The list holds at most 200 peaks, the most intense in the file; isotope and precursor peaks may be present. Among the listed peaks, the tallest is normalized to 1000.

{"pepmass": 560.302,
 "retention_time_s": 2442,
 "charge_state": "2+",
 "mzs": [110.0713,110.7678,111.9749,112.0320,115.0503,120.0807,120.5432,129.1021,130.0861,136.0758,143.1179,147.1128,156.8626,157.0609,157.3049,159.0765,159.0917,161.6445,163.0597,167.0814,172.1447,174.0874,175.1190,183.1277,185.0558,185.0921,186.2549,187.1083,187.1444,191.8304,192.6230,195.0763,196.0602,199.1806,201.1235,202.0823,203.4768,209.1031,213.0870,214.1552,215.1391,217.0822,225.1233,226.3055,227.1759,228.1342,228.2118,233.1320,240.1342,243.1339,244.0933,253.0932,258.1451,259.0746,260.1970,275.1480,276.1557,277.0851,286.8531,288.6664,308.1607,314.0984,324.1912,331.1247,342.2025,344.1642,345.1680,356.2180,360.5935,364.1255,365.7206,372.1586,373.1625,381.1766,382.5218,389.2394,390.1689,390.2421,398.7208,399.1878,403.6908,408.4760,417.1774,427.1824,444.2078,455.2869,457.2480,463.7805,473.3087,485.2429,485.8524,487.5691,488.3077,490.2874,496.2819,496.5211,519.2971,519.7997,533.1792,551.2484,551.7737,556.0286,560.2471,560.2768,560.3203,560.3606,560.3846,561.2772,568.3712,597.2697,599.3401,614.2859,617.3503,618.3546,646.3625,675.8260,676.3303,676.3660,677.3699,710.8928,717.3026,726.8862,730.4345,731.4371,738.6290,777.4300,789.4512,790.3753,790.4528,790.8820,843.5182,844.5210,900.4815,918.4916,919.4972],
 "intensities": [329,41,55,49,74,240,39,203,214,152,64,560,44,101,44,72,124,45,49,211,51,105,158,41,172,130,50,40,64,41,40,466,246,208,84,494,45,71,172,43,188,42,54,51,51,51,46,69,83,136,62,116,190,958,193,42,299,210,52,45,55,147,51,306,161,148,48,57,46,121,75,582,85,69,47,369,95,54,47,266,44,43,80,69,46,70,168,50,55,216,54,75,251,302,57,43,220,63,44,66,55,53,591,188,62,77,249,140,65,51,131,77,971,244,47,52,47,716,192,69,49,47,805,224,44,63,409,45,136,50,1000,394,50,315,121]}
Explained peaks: {"147.11": "y1 +K", "276.16": "y2 +E", "389.24": "y3 +I", "488.31": "y4 +V", "617.35": "y5 +E", "730.43": "y6 +I", "365.72": "y6²⁺", "843.52": "y7 +L", "277.09": "b2 +EM(ox)", "390.17": "b3 +L", "129.10": "y1-H2O", "130.09": "y1-NH3", "258.15": "y2-H2O", "599.34": "y5-H2O", "213.09": "b2-CH4SO", "259.07": "b2-H2O", "372.16": "b3-H2O", "485.24": "b4-H2O", "614.29": "b5-H2O", "199.18": "int(LI-CO)", "215.14": "int(IE-CO)", "225.12": "int(IE-H2O)", "227.18": "int(LI)", "243.13": "int(IE)", "324.19": "int(IEV-H2O)", "342.20": "int(IEV)", "356.22": "int(LIE)", "455.29": "int(LIEV)", "373.16": "b3-H2O+i", "390.24": "y3+i", "618.35": "y5+i", "731.44": "y6+i", "844.52": "y7+i"}
Leading candidate: EM(ox)LIEVIEK
Confidence: almost certain, 99%
Not ruled out: none close
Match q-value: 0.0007 | Protein's organism: Homo sapiens | Observed mass: 1118.589 Da | Order not fixed by the main ion series: E1-M2

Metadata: This sample is of Homo sapiens origin. The digest was prepared with trypsin. The measurements used Orbitrap Exploris 480 as the mass spectrometer and HCD for fragmentation.